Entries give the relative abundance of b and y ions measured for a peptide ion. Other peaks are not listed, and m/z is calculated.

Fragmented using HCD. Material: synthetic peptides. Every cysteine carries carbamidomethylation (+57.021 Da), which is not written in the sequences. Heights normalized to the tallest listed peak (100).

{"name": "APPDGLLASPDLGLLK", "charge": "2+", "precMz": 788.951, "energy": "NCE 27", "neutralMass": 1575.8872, "peak_mz": [147.113, 169.097, 260.197, 266.150, 381.177, 438.198, 543.386, 551.282, 664.366, 704.906, 735.404, 753.432, 755.466, 822.436, 842.498, 913.535, 1026.619, 1034.515, 1139.703, 1196.725, 1311.752, 1317.705, 1408.805], "relInt": [8, 29, 5, 3, 4, 5, 11, 18, 24, 26, 13, 100, 16, 4, 25, 34, 24, 5, 7, 8, 5, 5, 53], "annotation": ["y1", "b2", "y2", "b3", "b4", "b5", "y5", "b6", "b7", "y14^2", "b8", "y15^2", "y7", "b9", "y8", "y9", "y10", "b11", "y11", "y12", "y13", "b14", "y14"]}

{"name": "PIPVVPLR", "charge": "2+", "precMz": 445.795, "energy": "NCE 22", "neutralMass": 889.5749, "peak_mz": [175.119, 211.144, 308.197, 340.726, 385.256, 397.268, 407.265, 484.324, 583.393, 680.445, 793.529], "relInt": [1, 29, 1, 100, 3, 2, 1, 4, 1, 69, 1], "annotation": ["y1", "b2", "b3", "y6^2", "y3", "y7^2", "b4", "y4", "y5", "y6", "y7"]}

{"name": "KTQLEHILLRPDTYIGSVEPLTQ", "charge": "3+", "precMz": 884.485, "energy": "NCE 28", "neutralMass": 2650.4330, "peak_mz": [147.076, 230.150, 248.124, 358.208, 361.208, 369.201, 458.261, 471.293, 587.304, 600.335, 616.877, 722.917, 737.394, 773.441, 788.404, 850.478, 854.973, 911.515, 940.025, 983.541, 1026.560, 1033.076, 1076.646, 1097.597, 1146.123, 1147.623, 1202.665, 1232.747, 1253.189, 1444.827], "relInt": [48, 1, 100, 2, 4, 1, 74, 2, 5, 6, 3, 5, 6, 1, 1, 8, 10, 14, 7, 16, 1, 16, 6, 54, 4, 3, 8, 6, 2, 2], "annotation": ["y1", "b2", "y2", "b3", "y3", "b6^2", "y4", "b4", "y5", "b5", "b10^2", "b12^2", "b6", "b13^2", "y14^2", "b7", "b14^2", "b15^2", "b16^2", "b17^2", "y18^2", "b18^2", "b9", "b19^2", "b20^2", "y20^2", "b21^2", "b10", "b22^2", "b12"]}

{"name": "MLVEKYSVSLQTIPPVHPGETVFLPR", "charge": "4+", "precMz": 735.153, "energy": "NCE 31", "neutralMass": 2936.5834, "peak_mz": [175.119, 245.132, 272.172, 344.200, 385.256, 431.245, 473.243, 482.602, 508.282, 519.270, 532.324, 576.812, 626.346, 639.842, 674.872, 690.366, 723.399, 732.440, 736.057, 764.401, 779.941, 830.464, 851.433, 889.480, 893.495, 894.494, 918.504, 950.502, 1015.557, 1037.534, 1150.618, 1152.616, 1445.790], "relInt": [2, 10, 2, 3, 1, 7, 2, 3, 3, 1, 2, 3, 1, 1, 6, 3, 100, 1, 1, 2, 5, 5, 2, 1, 1, 3, 2, 3, 12, 4, 2, 2, 2], "annotation": ["y1", "b2", "y2", "b3", "y3", "y7^2", "b4", "y13^3", "y9^2", "b9^2", "y4", "y10^2", "y11^2", "b11^2", "y12^2", "b12^2", "y13^2", "y6", "b20^3", "b6", "y14^2", "y15^2", "b7", "b24^3", "b16^2", "y16^2", "y8", "b8", "y9", "b9", "b10", "y10", "y13"]}

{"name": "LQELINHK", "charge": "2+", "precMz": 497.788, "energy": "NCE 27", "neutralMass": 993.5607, "peak_mz": [147.113, 242.150, 284.172, 312.695, 371.193, 377.216, 398.215, 424.735, 441.246, 484.277, 511.299, 597.361, 624.383, 711.404, 753.425, 848.462, 881.484], "relInt": [5, 67, 11, 1, 20, 2, 17, 1, 24, 7, 19, 1, 26, 1, 100, 2, 7], "annotation": ["y1", "b2", "y2", "y5^2", "b3", "y6^2", "y3", "b7^2", "y7^2", "b4", "y4", "b5", "y5", "b6", "y6", "b7", "y7"]}

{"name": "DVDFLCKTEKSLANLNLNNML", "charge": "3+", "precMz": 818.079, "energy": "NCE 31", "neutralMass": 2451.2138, "peak_mz": [132.102, 215.103, 263.142, 330.130, 377.185, 477.198, 491.228, 590.282, 662.316, 718.858, 750.313, 754.377, 811.398, 867.940, 924.962, 931.977, 981.504, 988.519, 1038.525, 1095.547, 1108.498], "relInt": [55, 59, 69, 93, 10, 56, 12, 35, 19, 13, 10, 25, 62, 27, 78, 11, 37, 15, 52, 100, 29], "annotation": ["y1", "b2", "y2", "b3", "y3", "b4", "y4", "b5", "b11^2", "b12^2", "b6", "b13^2", "b14^2", "b15^2", "b16^2", "y16^2", "b17^2", "y17^2", "b18^2", "b19^2", "b9"]}

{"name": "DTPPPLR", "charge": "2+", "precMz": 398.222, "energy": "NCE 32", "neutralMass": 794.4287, "peak_mz": [175.119, 217.082, 241.658, 288.203, 290.184, 385.256, 482.309, 579.361], "relInt": [17, 8, 53, 2, 55, 38, 100, 64], "annotation": ["y1", "b2", "y4^2", "y2", "y5^2", "y3", "y4", "y5"]}

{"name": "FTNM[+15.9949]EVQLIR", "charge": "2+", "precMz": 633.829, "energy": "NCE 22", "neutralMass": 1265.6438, "peak_mz": [175.119, 249.123, 288.203, 363.166, 401.287, 452.750, 509.771, 510.202, 529.346, 560.295, 628.414, 639.244, 738.313, 757.457, 866.371, 904.492, 979.455, 1018.535, 1092.539, 1119.583], "relInt": [38, 21, 19, 8, 20, 4, 100, 9, 39, 37, 29, 13, 15, 34, 8, 23, 11, 44, 16, 5], "annotation": ["y1", "b2", "y2", "b3", "y3", "y7^2", "y8^2", "b4", "y4", "y9^2", "y5", "b5", "b6", "y6", "b7", "y7", "b8", "y8", "b9", "y9"]}

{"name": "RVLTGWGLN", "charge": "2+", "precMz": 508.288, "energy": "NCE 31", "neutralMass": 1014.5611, "peak_mz": [133.061, 246.145, 256.177, 303.166, 357.208, 369.261, 385.719, 470.309, 489.246, 527.330, 647.315, 713.409, 770.431, 883.515], "relInt": [83, 8, 2, 3, 2, 6, 2, 5, 1, 12, 1, 22, 100, 54], "annotation": ["y1", "y2", "b2", "y3", "b6^2", "b3", "b7^2", "b4", "y4", "b5", "y6", "b6", "b7", "b8"]}

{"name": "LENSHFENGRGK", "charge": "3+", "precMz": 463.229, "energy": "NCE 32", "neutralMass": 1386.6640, "peak_mz": [147.113, 204.134, 209.132, 243.134, 266.154, 357.177, 404.209, 417.257, 429.193, 472.738, 486.215, 516.255, 531.300, 573.276, 581.268, 592.776, 621.286, 637.797, 660.342, 807.411, 944.470, 1031.502], "relInt": [3, 3, 1, 25, 1, 1, 4, 11, 1, 71, 4, 34, 27, 85, 2, 1, 3, 100, 46, 74, 10, 5], "annotation": ["y1", "y2", "y4^2", "b2", "y5^2", "b3", "y7^2", "y4", "b7^2", "y8^2", "b8^2", "y9^2", "y5", "y10^2", "b5", "b10^2", "b11^2", "y11^2", "y6", "y7", "y8", "y9"]}

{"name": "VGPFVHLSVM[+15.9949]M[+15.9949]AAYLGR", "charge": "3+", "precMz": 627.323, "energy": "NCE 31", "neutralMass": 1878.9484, "peak_mz": [157.097, 175.119, 232.140, 345.224, 399.202, 401.218, 472.720, 508.288, 522.254, 542.286, 579.325, 615.804, 650.362, 690.842, 740.376, 750.430, 797.397, 813.910, 824.915, 837.462, 862.437, 890.947, 936.530, 944.433, 1083.566], "relInt": [13, 12, 13, 20, 3, 6, 22, 62, 5, 26, 100, 6, 52, 18, 12, 8, 26, 12, 3, 16, 11, 29, 12, 5, 8], "annotation": ["b2", "y1", "y2", "y3", "y7^2", "b4", "y8^2", "y4", "y9^2", "b10^2", "y5", "b11^2", "y6", "y12^2", "y13^2", "b7", "y7", "y14^2", "b15^2", "b8", "y15^2", "y16^2", "b9", "y8", "b10"]}

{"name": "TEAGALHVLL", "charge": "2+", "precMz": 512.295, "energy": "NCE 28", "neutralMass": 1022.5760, "peak_mz": [132.102, 231.098, 245.186, 302.135, 340.672, 390.206, 481.313, 543.277, 594.397, 665.434, 680.336, 722.456, 779.405, 793.493, 892.489, 922.536], "relInt": [14, 100, 11, 7, 13, 5, 18, 2, 6, 3, 9, 17, 8, 59, 4, 2], "annotation": ["y1", "b2", "y2", "b3", "b7^2", "b8^2", "y4", "b6", "y5", "y6", "b7", "y7", "b8", "y8", "b9", "y9"]}

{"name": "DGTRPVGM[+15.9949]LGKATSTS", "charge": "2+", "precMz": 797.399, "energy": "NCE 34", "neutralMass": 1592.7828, "peak_mz": [207.098, 274.103, 395.177, 430.204, 594.309, 600.314, 626.326, 650.838, 651.331, 683.347, 739.885, 830.383, 943.467, 1000.488, 1128.583], "relInt": [54, 17, 17, 100, 28, 83, 53, 41, 50, 28, 33, 67, 42, 100, 25], "annotation": ["y2", "b3", "y4", "b4", "y6", "b12^2", "b6", "b13^2", "y7", "b7", "y15^2", "b8", "b9", "b10", "b11"]}

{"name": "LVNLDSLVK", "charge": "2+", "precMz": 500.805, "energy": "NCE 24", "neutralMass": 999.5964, "peak_mz": [147.113, 213.160, 327.203, 394.729, 444.263, 561.324, 674.408, 788.451, 887.520], "relInt": [7, 37, 8, 3, 5, 12, 11, 100, 11], "annotation": ["y1", "b2", "b3", "y7^2", "y8^2", "y5", "y6", "y7", "y8"]}